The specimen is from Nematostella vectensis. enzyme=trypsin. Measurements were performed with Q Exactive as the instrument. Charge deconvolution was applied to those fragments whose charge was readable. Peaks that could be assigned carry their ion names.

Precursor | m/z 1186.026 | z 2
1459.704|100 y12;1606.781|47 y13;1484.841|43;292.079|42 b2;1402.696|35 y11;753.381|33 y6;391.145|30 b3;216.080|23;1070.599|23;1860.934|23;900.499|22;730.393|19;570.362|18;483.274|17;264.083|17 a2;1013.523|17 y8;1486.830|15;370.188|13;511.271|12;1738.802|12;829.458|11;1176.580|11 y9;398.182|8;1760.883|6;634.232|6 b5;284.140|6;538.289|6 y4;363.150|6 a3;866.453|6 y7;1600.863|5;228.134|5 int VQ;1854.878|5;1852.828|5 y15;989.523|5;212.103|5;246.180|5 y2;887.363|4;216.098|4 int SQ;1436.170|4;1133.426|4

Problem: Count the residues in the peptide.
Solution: 19 residues in total.

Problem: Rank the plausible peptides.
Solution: C(cam)MVQDMFGPEYFLSQYEVK
Confidence: firm